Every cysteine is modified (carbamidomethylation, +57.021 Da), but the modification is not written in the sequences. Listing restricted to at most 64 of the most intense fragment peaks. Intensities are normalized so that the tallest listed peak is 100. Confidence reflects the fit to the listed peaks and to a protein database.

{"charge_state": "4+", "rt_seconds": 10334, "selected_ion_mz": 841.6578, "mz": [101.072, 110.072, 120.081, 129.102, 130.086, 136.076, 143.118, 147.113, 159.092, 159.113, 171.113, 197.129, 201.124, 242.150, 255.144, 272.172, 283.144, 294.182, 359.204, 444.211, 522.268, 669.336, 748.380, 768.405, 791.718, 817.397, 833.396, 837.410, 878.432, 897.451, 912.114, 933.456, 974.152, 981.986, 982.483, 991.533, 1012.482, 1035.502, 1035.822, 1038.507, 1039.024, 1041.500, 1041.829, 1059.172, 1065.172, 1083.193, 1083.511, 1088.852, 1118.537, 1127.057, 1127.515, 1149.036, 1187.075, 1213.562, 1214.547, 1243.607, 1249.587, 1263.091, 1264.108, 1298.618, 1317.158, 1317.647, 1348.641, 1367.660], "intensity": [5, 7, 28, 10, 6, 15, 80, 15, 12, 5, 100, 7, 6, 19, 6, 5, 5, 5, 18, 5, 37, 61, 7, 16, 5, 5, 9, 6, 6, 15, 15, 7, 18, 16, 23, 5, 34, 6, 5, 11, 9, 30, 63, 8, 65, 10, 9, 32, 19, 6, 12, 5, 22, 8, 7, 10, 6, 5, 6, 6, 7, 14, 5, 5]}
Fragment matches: imm(H) at 110.072, imm(F) at 120.081, imm(Y) at 136.076, a2 at 143.118, imm(W) at 159.092, b2 at 171.113, b3 at 242.150, y2-NH3 at 255.144, y2 at 272.172, y3 at 359.204, b5 at 444.211, y4 at 522.268, y5 at 669.336, y6 at 768.405, y19³⁺ at 791.718, p-NH3⁴⁺ at 837.410, y21³⁺ at 878.432, y7 at 897.451, y22³⁺ at 912.114, y15²⁺ at 933.456, y23³⁺ at 974.152, y16²⁺ at 981.986, y16²⁺ iso1 at 982.483, y8 at 1012.482, y17²⁺ at 1038.507, y25³⁺ at 1041.500, y25³⁺ iso1 at 1041.829, y26³⁺ at 1065.172, y27³⁺ at 1088.852, y18²⁺ at 1118.537, y9 at 1127.515, y19²⁺ at 1187.075, y20²⁺ at 1243.607, b22²⁺ at 1298.618, y21²⁺ at 1317.158, y22²⁺ at 1367.660
Peptide call: VAASDWTFLHCLPRKPEEVDDEVFYSPR
Chance of being right: 0.99
Backbone bonds with an ion: 20 of 27
Source protein: Ornithine transcarbamylase, mitochondrial (OTC, P00480)
Position in protein: 293-320
Precursor neutral mass: 3362.602 Da

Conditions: The material is from Homo sapiens. Recorded for this sample: method: Q Exactive, LC-MS/MS. The peptides come from proteins digested with trypsin. Peptides were fragmented with HCD.